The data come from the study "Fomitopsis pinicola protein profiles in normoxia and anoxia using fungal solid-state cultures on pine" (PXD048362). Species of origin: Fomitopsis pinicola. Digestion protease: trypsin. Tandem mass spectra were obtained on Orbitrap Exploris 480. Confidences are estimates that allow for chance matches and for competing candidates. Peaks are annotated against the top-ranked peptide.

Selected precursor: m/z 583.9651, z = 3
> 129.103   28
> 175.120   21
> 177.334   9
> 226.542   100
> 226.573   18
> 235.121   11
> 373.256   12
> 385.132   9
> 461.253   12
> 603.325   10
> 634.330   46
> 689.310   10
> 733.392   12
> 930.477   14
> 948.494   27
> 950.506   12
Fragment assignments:
| m/z | ion |
|---|---|
| 634.33 | y5 |
| 948.49 | y9 |
| 175.12 | y1 |
| 930.48 | y9-H2O |
| 373.26 | y3 |
| 235.12 | b5-H2O++ |
| 689.31 | b7 |
Peptide: AKEASDSIGGTVTC(cam)VVR
P(correct): 0.90
Formula: C71H124N22O27S | Calculated mass: 1748.8727 Da | Explained intensity: 40% | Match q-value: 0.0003 | Measured neutral mass: 1748.873 Da | Residues the ladder does not order: A1-S7, G9-V12, T13-C14